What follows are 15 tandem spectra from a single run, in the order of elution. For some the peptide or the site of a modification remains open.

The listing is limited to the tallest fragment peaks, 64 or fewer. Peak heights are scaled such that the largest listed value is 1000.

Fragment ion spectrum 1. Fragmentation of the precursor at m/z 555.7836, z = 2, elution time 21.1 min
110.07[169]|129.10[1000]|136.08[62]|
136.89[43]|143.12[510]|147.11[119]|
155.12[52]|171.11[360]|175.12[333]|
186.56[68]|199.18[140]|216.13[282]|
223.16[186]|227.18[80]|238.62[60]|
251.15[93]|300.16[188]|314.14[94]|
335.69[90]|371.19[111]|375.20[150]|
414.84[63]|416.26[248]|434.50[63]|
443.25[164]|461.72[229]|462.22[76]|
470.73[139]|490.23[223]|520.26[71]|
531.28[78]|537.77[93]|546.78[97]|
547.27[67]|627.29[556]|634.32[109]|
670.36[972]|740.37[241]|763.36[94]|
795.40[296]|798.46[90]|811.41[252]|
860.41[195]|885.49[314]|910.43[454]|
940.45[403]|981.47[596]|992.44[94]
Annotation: 981.47 = y8; 910.43 = y7; 175.12 = y1; 795.40 = y6; 416.26 = y3; 136.08 = Y immonium
Suggested sequence: KADTYDIQR selected as M+1
Confidence: very strong
Calculated monoisotopic mass: 1108.5513 Da; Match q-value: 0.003

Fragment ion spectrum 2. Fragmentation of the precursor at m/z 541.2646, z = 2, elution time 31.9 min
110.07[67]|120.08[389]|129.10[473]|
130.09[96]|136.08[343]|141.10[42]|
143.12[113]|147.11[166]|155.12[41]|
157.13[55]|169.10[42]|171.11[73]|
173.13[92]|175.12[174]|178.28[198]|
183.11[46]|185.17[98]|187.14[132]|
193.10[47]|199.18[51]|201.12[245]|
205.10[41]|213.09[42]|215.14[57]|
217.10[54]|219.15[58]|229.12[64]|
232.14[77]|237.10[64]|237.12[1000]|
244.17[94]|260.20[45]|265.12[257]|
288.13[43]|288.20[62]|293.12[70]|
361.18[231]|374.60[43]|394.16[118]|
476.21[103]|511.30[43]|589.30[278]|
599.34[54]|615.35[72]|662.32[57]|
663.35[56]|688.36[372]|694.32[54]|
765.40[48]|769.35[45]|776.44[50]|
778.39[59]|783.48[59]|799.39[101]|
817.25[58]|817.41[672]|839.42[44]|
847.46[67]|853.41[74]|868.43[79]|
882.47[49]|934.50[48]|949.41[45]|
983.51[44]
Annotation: 237.12 = a2; 817.41 = y7; 688.36 = y6; 136.08 = Y immonium; 589.30 = y5; 265.12 = b2; 201.12 = int EV-CO; 361.18 = y3; 175.12 = y1; 394.16 = b3; 476.21 = y4; 799.39 = y7-H2O; 232.14 = y2; 293.12 = int YE; 229.12 = int EV
Suggested sequence: TYEVLN[Deamidated]EGR
Confidence: very strong
Calculated monoisotopic mass: 1080.5088 Da; Mass error: +5.4 ppm; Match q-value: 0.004

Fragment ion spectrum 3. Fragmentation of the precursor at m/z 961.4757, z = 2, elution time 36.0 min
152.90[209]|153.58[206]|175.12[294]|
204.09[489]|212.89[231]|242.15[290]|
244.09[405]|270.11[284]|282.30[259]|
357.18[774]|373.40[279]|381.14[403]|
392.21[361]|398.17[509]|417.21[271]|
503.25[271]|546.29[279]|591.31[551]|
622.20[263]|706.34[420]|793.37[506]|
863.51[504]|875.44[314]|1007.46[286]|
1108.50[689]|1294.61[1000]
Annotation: 1294.61 = y13; 357.18 = b3; 1108.50 = y11; 591.31 = y6; 793.37 = y8; 706.34 = y7; 244.09 = int QN[Deamidated]; 392.21 = y4; 242.15 = b2; 1007.46 = y10; 503.25 = y5-NH3
Suggested sequence: IQN[Deamidated]ATVSVTN[Deamidated]VSDAQGSTK
Confidence: very strong
Calculated monoisotopic mass: 1920.9276 Da; Mass error: +4.8 ppm; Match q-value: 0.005

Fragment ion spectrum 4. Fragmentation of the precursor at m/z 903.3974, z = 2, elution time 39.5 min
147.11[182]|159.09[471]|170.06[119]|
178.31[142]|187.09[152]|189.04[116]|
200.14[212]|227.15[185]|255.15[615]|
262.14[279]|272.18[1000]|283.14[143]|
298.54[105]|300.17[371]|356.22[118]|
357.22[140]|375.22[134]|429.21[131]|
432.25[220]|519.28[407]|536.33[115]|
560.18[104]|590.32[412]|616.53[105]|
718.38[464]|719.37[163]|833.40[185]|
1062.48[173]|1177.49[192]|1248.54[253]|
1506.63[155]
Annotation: 272.18 = a2; 159.09 = W immonium; 718.38 = y8; 590.32 = y6; 519.28 = y5; 300.17 = b2; 262.14 = y2; 1248.54 = y13; 432.25 = y4; 1177.49 = y12; 833.40 = y9; 147.11 = y1; 1062.48 = y11; 1506.63 = y15; 375.22 = y3; 429.21 = b3
Suggested sequence: WLEEADNN[Deamidated]N[Deamidated]GAASGIDK
Confidence: weak
Could also be: WLEEADN[Deamidated]NN[Deamidated]GAASGIDK, very weak
Same sequence; the site is what is uncertain.

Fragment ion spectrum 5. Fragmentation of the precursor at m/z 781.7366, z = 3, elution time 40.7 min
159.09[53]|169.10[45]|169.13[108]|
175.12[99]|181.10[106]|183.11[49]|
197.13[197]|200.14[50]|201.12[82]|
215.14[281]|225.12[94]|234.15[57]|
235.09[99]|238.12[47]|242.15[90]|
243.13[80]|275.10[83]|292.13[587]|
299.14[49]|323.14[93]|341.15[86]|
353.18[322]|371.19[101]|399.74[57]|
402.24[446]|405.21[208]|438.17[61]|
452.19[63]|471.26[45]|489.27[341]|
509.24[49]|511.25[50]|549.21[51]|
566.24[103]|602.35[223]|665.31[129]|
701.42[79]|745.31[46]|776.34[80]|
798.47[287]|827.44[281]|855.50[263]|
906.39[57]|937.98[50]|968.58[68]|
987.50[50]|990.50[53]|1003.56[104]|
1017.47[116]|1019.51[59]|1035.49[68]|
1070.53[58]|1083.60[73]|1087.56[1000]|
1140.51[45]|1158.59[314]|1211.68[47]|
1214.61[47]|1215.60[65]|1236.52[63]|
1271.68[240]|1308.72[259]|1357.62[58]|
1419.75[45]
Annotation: 402.24 = y4; 489.27 = y5; 353.18 = b3-NH3; 798.47 = y8; 855.50 = y9; 1308.72 = y14; 602.35 = y6; 1017.47 = b9-H2O; 225.12 = b2-NH3; 323.14 = int GHQ; 242.15 = b2; 341.15 = int PGAD; 701.42 = y7; 1083.60 = y11; 1035.49 = b9; 968.58 = y10; 452.19 = int EGHQ; 1357.62 = b13-H2O; 399.74 = y8^2+; 234.15 = y2; 987.50 = y20^2+; 937.98 = y19^2+; 511.25 = int PGADLG; 509.24 = b9-H2O^2+; 1211.68 = y13; 471.26 = y5-H2O; 1419.75 = y15-NH3
Suggested sequence: QLQVN[Deamidated]EGHQPGADLGPVISPASK
Confidence: moderate
Could also be: Q[Deamidated]LQVNEGHQPGADLGPVISPASK, very weak
Same sequence; the site is what is uncertain.

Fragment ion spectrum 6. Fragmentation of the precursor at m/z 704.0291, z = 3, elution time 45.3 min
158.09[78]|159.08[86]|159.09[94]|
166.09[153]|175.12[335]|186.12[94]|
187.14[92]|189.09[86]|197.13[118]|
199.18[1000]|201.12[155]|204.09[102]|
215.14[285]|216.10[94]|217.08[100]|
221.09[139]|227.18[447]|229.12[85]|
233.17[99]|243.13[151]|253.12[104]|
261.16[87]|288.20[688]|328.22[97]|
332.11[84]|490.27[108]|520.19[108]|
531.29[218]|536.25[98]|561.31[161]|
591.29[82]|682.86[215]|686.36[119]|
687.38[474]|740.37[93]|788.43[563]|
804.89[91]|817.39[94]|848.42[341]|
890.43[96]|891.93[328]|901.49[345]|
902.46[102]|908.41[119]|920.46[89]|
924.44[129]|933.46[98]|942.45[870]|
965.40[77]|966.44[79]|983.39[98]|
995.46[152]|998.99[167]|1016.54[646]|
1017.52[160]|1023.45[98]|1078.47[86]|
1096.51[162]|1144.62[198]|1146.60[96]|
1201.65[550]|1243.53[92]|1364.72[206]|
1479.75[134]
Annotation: 199.18 = a2; 942.45 = y17^2+; 288.20 = y2; 1016.54 = y9; 788.43 = y7; 1201.65 = y11; 687.38 = y6; 227.18 = b2; 848.42 = y15^2+; 175.12 = y1; 891.93 = y16^2+; 215.14 = int LT; 531.29 = y4; 682.86 = y12^2+; 1364.72 = y12; 998.99 = y18^2+; 201.12 = int DL-CO; 221.09 = int YG; 1479.75 = y13; 197.13 = int LT-H2O; 217.08 = int SE; 328.22 = b3; 186.12 = int GK; 740.37 = y13^2+; 187.14 = int LT-CO; 804.89 = y14^2+; 189.09 = int TS; 159.08 = int TG; 229.12 = int DL; 332.11 = int SED; 966.44 = b9; 158.09 = y1-NH3
Suggested sequence: LLTSSEDYGKDLTGVQN[Deamidated]LR
Confidence: very strong
Calculated monoisotopic mass: 2109.0590 Da; Mass error: +3.1 ppm; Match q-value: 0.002

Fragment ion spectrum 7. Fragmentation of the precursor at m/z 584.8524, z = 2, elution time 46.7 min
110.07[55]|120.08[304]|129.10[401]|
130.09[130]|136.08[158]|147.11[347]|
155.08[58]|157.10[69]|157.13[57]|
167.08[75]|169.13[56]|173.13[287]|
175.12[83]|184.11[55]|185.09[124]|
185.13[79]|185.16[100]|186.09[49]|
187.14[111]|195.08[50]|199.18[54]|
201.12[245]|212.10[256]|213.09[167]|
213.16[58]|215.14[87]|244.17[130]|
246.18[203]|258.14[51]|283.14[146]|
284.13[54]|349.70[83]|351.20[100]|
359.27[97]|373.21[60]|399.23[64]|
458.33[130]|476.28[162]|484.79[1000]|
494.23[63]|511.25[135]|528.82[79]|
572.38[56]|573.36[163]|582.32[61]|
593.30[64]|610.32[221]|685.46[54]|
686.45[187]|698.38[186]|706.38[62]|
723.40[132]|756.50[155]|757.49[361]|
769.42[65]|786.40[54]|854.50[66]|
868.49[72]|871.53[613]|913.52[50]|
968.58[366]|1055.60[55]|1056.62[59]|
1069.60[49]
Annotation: 484.79 = y9^2+; 871.53 = y8; 129.10 = y1-H2O; 968.58 = y9; 757.49 = y7; 147.11 = y1; 173.13 = a2; 212.10 = int PN; 201.12 = b2; 246.18 = y2; 686.45 = y6; 573.36 = y5; 476.28 = y9-NH3^2+; 283.14 = int PNA; 511.25 = int PNALN[Deamidated]; 130.09 = y1-NH3; 458.33 = y4; 185.09 = int SP; 185.16 = int IV-CO; 185.13 = int AL; 167.08 = int SP-H2O; 157.10 = int SP-CO; 854.50 = y8-NH3; 213.16 = int IV; 157.13 = int AL-CO; 1055.60 = y10; 184.11 = int PN-CO; 186.09 = int NA
Suggested sequence: LSPNALN[Deamidated]IVVK
Confidence: moderate
Could also be: LSPN[Deamidated]ALNIVVK, very weak
Same sequence; the site is what is uncertain.

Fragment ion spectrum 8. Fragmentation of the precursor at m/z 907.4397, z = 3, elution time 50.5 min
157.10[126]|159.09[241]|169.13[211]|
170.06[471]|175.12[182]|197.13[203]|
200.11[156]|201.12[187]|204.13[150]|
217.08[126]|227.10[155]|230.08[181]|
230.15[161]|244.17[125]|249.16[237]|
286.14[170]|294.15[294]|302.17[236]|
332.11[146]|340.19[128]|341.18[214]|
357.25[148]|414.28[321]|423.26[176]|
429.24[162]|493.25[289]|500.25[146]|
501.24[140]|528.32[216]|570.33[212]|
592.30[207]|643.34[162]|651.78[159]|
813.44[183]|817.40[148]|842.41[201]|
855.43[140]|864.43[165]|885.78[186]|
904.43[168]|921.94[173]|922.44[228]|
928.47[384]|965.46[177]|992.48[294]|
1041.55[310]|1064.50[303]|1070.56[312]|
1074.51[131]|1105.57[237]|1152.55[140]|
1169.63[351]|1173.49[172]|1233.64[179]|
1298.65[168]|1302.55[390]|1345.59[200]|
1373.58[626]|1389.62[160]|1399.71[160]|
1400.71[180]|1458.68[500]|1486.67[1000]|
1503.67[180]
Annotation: 1486.67 = b13; 1373.58 = b12; 1458.68 = a13; 1302.55 = b11; 928.47 = y9-CH4SO; 1064.50 = b19^2+; 294.15 = y2; 992.48 = y9; 493.25 = y4; 1105.57 = y10; 922.44 = b16^2+ isotope; 528.32 = y5-CH4SO; 592.30 = y5; 1345.59 = a12; 885.78 = precursor-CH4SO^3+; 813.44 = y8-CH4SO; 1233.64 = y11; 921.94 = b16^2+; 1173.49 = b10; 286.14 = int LDG; 864.43 = b15^2+; 230.15 = y2-CH4SO; 651.78 = b11^2+; 332.11 = b3; 855.43 = b15-H2O^2+; 217.08 = b2
Suggested sequence: TDDEAVQREEEAIKLDGLN[Deamidated]VAQM[Oxidation]K selected as M+1
Confidence: strong
Calculated monoisotopic mass: 2718.3018 Da

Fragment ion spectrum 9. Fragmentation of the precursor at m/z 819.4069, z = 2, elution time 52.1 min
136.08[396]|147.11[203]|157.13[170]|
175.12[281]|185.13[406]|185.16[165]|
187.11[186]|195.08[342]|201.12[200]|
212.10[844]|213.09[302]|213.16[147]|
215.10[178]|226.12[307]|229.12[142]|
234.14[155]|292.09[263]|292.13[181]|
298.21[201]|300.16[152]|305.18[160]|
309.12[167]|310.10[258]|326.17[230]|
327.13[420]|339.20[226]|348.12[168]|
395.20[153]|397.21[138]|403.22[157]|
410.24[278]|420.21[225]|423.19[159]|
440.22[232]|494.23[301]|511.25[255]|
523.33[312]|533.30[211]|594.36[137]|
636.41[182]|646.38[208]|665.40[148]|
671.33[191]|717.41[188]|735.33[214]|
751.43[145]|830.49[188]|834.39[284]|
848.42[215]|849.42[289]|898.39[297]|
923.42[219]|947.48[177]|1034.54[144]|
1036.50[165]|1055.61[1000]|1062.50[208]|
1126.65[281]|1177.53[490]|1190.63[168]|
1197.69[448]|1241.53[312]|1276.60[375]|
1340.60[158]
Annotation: 1177.53 = y10-CH4SO; 185.13 = b2; 136.08 = Y immonium; 1276.60 = y11-CH4SO; 1241.53 = y10; 898.39 = y7; 834.39 = y7-CH4SO; 175.12 = y1; 735.33 = y6; 1062.50 = y9-CH4SO; 298.21 = b3; 671.33 = y6-CH4SO; 947.48 = y8-CH4SO; 157.13 = a2; 1340.60 = y11
Suggested sequence: LAIVDDLYGM[Oxidation]QPMR
Confidence: strong
Calculated monoisotopic mass: 1636.7953 Da; Mass error: +2.4 ppm; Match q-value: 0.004

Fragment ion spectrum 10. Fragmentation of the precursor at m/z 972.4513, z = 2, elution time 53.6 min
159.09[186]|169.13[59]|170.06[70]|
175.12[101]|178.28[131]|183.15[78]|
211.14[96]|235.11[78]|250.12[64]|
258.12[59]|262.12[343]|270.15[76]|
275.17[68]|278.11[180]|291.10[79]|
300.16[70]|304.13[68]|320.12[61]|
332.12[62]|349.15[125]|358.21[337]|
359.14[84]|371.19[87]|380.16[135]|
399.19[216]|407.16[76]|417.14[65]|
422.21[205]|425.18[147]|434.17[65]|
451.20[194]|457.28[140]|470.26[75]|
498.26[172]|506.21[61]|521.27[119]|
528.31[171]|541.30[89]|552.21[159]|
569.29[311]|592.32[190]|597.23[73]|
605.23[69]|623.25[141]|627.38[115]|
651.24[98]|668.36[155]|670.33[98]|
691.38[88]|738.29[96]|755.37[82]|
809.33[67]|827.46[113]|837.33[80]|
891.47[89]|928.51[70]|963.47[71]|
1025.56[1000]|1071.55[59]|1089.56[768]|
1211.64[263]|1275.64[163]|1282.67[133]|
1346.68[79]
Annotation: 1089.56 = y11; 159.09 = W immonium; 1275.64 = y12; 425.18 = int FNY; 349.15 = int NYA; 651.24 = b6-NH3; 755.37 = y14^2+; 837.33 = b7-NH3; 1346.68 = y13; 597.23 = b5; 275.17 = y3; 320.12 = b3; 1071.55 = y11-H2O
Suggested sequence: GDFNYAWPTSEVAVMGAK selected as M+1
Confidence: strong
Calculated monoisotopic mass: 1941.8931 Da; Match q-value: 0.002

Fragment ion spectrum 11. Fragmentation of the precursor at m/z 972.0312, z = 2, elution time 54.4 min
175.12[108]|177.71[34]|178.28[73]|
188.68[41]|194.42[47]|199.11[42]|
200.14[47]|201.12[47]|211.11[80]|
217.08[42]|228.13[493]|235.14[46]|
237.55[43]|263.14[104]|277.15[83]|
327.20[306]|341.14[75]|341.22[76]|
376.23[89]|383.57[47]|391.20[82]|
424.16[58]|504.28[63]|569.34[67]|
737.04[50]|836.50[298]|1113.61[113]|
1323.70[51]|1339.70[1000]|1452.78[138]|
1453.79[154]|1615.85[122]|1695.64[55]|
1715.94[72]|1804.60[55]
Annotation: 1339.70 = y12; 228.13 = b2; 327.20 = b3; 836.50 = y8; 1453.79 = y13 isotope; 1452.78 = y13; 1615.85 = y14; 1113.61 = y10; 175.12 = y1; 263.14 = int VY; 376.23 = int VYL; 277.15 = int YL; 391.20 = int QVY; 211.11 = b2-NH3; 341.14 = int PEN; 569.34 = y5; 504.28 = int QVYL; 201.12 = int TV; 200.14 = a2; 235.14 = int VY-CO; 199.11 = int PT
Suggested sequence: VQVYLPENYPLGPPTVR selected as M+1
Confidence: very strong
Calculated monoisotopic mass: 1941.0360 Da; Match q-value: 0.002

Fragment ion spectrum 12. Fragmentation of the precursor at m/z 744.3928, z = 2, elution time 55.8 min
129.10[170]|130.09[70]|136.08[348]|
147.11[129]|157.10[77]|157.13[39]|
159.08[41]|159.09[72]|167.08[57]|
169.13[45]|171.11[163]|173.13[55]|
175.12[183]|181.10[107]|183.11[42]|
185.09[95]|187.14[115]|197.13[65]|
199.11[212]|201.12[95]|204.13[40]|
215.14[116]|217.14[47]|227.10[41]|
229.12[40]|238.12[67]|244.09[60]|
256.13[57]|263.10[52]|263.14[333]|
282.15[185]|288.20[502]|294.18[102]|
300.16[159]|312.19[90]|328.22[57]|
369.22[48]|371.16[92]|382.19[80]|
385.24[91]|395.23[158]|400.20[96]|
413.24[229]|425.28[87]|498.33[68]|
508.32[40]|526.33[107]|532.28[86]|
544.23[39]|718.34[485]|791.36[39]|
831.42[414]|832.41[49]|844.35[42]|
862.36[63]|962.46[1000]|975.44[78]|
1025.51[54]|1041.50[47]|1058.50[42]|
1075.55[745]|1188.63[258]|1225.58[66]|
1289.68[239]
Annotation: no ion series assigned
Suggested sequence: no peptide assigned

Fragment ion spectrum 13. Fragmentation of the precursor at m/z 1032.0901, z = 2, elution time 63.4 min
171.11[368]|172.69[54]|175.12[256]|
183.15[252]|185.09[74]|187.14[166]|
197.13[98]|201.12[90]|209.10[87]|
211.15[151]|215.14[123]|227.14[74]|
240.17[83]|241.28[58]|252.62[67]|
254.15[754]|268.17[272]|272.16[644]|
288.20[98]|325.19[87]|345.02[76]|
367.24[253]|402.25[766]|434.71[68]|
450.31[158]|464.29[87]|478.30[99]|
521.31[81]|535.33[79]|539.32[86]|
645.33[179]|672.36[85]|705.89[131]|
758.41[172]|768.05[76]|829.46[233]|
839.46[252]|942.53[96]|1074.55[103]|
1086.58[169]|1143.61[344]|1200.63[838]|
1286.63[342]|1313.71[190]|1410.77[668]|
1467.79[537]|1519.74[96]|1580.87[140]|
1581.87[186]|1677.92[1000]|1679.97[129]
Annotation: 1677.92 = y19; 1200.63 = y14; 402.25 = y4; 254.15 = b3-H2O; 1410.77 = y16; 272.16 = b3; 1467.79 = y17; 171.11 = b2; 1143.61 = y13; 268.17 = int PLG; 175.12 = y1; 367.24 = b4-H2O; 183.15 = int LP-CO; 839.46 = y19^2+; 829.46 = y9; 1313.71 = y15; 1581.87 = y18 isotope; 645.33 = y7; 758.41 = y8; 1086.58 = y12; 187.14 = int TL-CO; 211.15 = int LP; 1580.87 = y18; 705.89 = y16^2+; 215.14 = int TL; 288.20 = y2; 197.13 = int TL-H2O; 942.53 = y10; 201.12 = int VT; 325.19 = int GPIG; 464.29 = b5-H2O; 535.33 = int PLGPIG
Suggested sequence: AVTLPLGPIGGGSIALAGDGGLR selected as M+1
Confidence: very strong
Calculated monoisotopic mass: 2061.1582 Da; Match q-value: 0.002

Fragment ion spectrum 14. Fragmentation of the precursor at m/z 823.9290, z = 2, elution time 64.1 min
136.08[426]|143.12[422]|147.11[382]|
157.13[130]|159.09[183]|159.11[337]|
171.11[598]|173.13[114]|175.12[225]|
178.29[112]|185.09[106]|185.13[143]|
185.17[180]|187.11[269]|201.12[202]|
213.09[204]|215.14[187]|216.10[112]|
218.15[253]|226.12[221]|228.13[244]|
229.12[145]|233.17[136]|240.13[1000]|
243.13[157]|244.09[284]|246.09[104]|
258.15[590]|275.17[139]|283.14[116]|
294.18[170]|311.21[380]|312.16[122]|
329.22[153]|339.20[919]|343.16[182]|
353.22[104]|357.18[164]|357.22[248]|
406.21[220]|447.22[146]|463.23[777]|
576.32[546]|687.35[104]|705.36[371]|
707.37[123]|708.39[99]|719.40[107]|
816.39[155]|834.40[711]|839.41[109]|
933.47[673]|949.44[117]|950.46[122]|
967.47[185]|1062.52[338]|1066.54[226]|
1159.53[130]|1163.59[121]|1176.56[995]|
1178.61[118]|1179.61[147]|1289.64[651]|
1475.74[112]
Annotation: 339.20 = b4; 258.15 = y3-NH3; 147.11 = y1; 311.21 = a4; 244.09 = int DGA; 218.15 = y2; 1066.54 = y10; 226.12 = int AGP; 201.12 = y2-NH3; 343.16 = int IGDG; 1179.61 = y11; 447.22 = y5; 185.13 = b2; 275.17 = y3; 157.13 = a2; 707.37 = y7; 949.44 = y9-H2O
Suggested sequence: LAGPQ[Deamidated]LVQ[Deamidated]MFIGDGAK
Confidence: moderate
Could also be: LAGPQLVQ[Deamidated]MFIGDGAK selected as M+1, very weak
Either deamidation, or the instrument picked a heavier isotope.

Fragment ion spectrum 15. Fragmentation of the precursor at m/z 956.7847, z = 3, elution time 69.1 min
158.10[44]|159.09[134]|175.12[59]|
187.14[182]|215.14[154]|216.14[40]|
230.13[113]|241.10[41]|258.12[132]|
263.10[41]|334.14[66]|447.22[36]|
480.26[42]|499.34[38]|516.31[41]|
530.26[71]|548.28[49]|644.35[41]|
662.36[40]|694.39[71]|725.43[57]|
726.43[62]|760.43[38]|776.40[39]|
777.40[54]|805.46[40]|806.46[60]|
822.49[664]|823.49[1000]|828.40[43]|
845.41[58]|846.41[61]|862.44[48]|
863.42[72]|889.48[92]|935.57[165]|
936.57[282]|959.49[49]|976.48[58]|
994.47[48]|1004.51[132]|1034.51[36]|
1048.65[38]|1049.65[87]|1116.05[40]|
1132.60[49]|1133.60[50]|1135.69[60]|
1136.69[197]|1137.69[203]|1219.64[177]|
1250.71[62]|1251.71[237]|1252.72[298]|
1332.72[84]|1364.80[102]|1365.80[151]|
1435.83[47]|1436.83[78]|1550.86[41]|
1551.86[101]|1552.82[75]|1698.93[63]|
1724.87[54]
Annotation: 159.09 = W immonium; 258.12 = b2; 230.13 = a2; 889.48 = y7; 175.12 = y1; 516.31 = y4; 760.43 = y6
Suggested sequence: WAFSMYDLDGN[Deamidated]GYISKEEMLEIVR selected as M+1
Confidence: weak

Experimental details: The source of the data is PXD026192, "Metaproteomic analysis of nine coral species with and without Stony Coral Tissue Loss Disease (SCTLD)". Metaproteomic survey of the coral holobiont in nine reef-building coral species sampled as apparently healthy colonies or colonies with Stony Coral Tissue Loss Disease (SCTLD), to find molecular traits of disease progression shared across species. The runs here cover six species. Recorded for this sample: organism: Pseudodiploria clivosa; material: coral nubbin (tissue with skeleton). The digesting enzyme was trypsin. Instrument used: Orbitrap Fusion Lumos.